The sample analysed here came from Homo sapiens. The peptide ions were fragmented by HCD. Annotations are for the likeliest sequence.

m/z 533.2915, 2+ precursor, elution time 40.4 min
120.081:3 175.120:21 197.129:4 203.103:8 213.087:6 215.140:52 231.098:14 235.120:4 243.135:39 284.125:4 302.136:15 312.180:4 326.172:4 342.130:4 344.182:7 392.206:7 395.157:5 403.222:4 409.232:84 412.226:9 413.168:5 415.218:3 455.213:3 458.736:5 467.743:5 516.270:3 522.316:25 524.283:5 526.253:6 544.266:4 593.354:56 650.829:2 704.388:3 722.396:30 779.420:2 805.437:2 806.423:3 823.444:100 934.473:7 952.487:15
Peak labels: 175.120 is y1 +R; 312.180 is y2 +H; 409.232 is y3 +P; 522.316 is y4 +L; 593.354 is y5 +A; 722.396 is y6 +E; 823.444 is y7 +T; 412.226 is y7^2; 952.487 is y8 +E; 243.135 is b2 +LE; 344.182 is b3 +T; 544.266 is b5 +EA; 392.206 is y3-NH3; 704.388 is y6-H2O; 805.437 is y7-H2O; 806.423 is y7-NH3; 403.222 is y7-H2O^2; 934.473 is y8-H2O; 467.743 is y8-H2O^2; 326.172 is b3-H2O; 455.213 is b4-H2O; 526.253 is b5-H2O; 215.140 is a2; 516.270 is a5; 524.283 is p-H2O^2; 203.103 is ET-CO internal; 213.087 is ET-H2O internal; 231.098 is ET internal; 235.120 is PH internal; 284.125 is TEA-H2O internal; 302.136 is TEA internal; 415.218 is TEAL internal
Ranked matches:
#1 LETEALPHR | 99%
Formula: C46H76N14O15
Monoisotopic mass: 1064.5615 Da
Mass error: +6.6 ppm
Share of listed intensity explained: 95%
Source protein: Zinc finger protein 354C (ZNF354C, Q86Y25)
Residues: 89-97
Organism: Homo sapiens
Precursor neutral mass: 1064.568 Da
Residues whose order the peaks leave open: none